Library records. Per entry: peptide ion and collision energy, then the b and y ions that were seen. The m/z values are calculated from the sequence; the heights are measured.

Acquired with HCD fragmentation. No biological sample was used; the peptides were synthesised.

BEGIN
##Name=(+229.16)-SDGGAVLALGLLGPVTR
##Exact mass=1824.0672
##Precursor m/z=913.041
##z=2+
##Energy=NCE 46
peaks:
175.1190 <54> [y1]
276.1666 <11> [y2]
317.2022 <23> [b1]
375.2350 <1> [y3]
432.2292 <58> [b2]
472.2878 <15> [y4]
489.2506 <13> [b3]
529.3093 <20> [y5]
546.2721 <46> [b4]
617.3092 <100> [b5]
642.3933 <9> [y6]
716.3776 <100> [b6]
755.4774 <4> [y7]
812.4988 <11> [y8]
829.4617 <48> [b7]
900.4988 <39> [b8]
925.5829 <6> [y9]
996.6201 <8> [y10]
1013.5829 <8> [b9]
1070.6044 <15> [b10]
1109.7041 <7> [y11]
1183.6884 <2> [b11]
1208.7725 <3> [y12]
1279.8097 <1> [y13]
1336.8311 <1> [y14]
1393.8525 <15> [y15]
1508.8795 <1> [y16]
END

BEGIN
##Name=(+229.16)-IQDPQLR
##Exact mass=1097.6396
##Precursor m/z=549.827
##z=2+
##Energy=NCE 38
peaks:
175.1190 <18> [y1]
288.2030 <2> [y2]
343.2543 <8> [b1]
471.3128 <7> [b2]
513.3143 <100> [y4]
586.3398 <73> [b3]
683.3926 <1> [b4]
756.3999 <2> [y6]
811.4511 <5> [b5]
924.5352 <2> [b6]
END

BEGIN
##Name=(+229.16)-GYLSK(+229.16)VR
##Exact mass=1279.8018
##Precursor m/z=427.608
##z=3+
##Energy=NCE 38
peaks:
175.1190 <64> [y1]
274.1874 <6> [y2]
287.1917 <12> [b1]
316.2263 <2> [y3^2]
359.7423 <4> [y4^2]
416.2843 <7> [y5^2]
450.2550 <45> [b2]
497.8160 <9> [y6^2]
504.3181 <81> [b5^2]
553.8524 <35> [b6^2]
563.3391 <100> [b3]
650.3711 <8> [b4]
718.4773 <4> [y4]
831.5613 <3> [y5]
END

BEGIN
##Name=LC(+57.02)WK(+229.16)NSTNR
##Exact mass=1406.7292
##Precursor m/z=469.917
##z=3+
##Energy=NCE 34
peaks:
175.1190 <12> [y1]
274.1220 <14> [b2]
289.1619 <2> [y2]
390.2096 <9> [y3]
466.2547 <5> [b5^2]
474.7748 <35> [y6^2]
477.2416 <9> [y4]
560.2946 <1> [b7^2]
567.8145 <100> [y7^2]
591.2845 <18> [y5]
647.8298 <38> [y8^2]
END

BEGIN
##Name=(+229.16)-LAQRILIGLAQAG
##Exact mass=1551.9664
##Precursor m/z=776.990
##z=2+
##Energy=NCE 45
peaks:
147.0764 <17> [y2]
343.2543 <72> [b1]
414.2914 <76> [b2]
462.8132 <38> [b6^2]
519.3553 <17> [b7^2]
542.3500 <48> [b3]
547.8660 <100> [b8^2]
604.4080 <29> [b9^2]
639.9266 <12> [b10^2]
698.4510 <24> [b4]
811.5352 <10> [b5]
924.6192 <14> [b6]
1094.7247 <34> [b8]
END

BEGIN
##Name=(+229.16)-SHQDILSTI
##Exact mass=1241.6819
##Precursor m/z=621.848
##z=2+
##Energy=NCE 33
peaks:
132.1019 <2> [y1]
233.1496 <13> [y2]
320.1816 <3> [y3]
349.1770 <100> [b4^2]
405.7190 <78> [b5^2]
454.2611 <7> [b2]
462.2610 <23> [b6^2]
505.7770 <8> [b7^2]
556.3009 <1> [b8^2]
582.3197 <4> [b3]
697.3467 <22> [b4]
810.4307 <17> [b5]
923.5148 <12> [b6]
1010.5468 <3> [b7]
END

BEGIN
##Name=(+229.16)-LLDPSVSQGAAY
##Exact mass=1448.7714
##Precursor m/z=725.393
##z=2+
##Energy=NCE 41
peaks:
182.0812 <12> [y1]
253.1183 <5> [y2]
343.2543 <17> [b1]
456.3383 <14> [b2]
571.3653 <100> [b3]
668.4180 <6> [b4]
755.4501 <45> [b5]
854.5185 <15> [b6]
941.5505 <6> [b7]
1126.6306 <2> [b9]
END

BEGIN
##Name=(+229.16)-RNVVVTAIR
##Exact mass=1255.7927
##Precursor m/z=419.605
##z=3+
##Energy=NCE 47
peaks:
175.1190 <100> [y1]
193.6393 <44> [b1^2]
250.6608 <55> [b2^2]
288.2030 <9> [y2]
300.1950 <32> [b3^2]
349.7292 <36> [b4^2]
359.2401 <14> [y3]
386.2713 <11> [b1]
399.2634 <18> [b5^2]
449.7872 <7> [b6^2]
460.2878 <34> [y4]
485.3058 <2> [b7^2]
500.3142 <10> [b2]
559.3562 <26> [y5]
599.3827 <10> [b3]
658.4246 <7> [y6]
698.4510 <12> [b4]
757.4930 <2> [y7]
797.5195 <2> [b5]
871.5359 <2> [y8]
898.5671 <2> [b6]
END

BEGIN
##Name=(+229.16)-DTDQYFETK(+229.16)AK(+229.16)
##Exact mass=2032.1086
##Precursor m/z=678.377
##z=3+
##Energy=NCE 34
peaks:
345.1971 <47> [b1]
376.2757 <43> [y1]
402.7890 <15> [y3^2]
446.2448 <12> [b2]
447.3128 <45> [y2]
453.3128 <80> [y4^2]
517.8342 <24> [y5^2]
561.2718 <100> [b3]
591.3683 <25> [y6^2]
672.9000 <24> [y7^2]
689.3303 <33> [b4]
736.9293 <72> [y8^2]
793.9088 <20> [b9^2]
794.4427 <21> [y9^2]
804.5707 <6> [y3]
829.4273 <13> [b10^2]
844.9666 <27> [y10^2]
852.3937 <22> [b5]
905.6184 <10> [y4]
999.4621 <8> [b6]
1034.6610 <7> [y5]
1128.5046 <10> [b7]
1181.7294 <4> [y6]
1229.5524 <3> [b8]
END

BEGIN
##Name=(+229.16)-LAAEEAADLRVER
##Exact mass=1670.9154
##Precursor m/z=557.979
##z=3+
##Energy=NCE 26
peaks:
175.1190 <10> [y1]
336.7112 <100> [y5^2]
343.2543 <2> [b1]
394.2247 <1> [y6^2]
403.2299 <1> [y3]
414.2914 <1> [b2]
465.2618 <14> [y8^2]
485.3285 <2> [b3]
529.7831 <7> [y9^2]
614.3711 <4> [b4]
629.8229 <1> [y11^2]
635.3536 <1> [b10^2]
665.3415 <3> [y12^2]
743.4137 <6> [b5]
749.4092 <9> [b12^2]
814.4508 <1> [b6]
1000.5148 <14> [b8]
END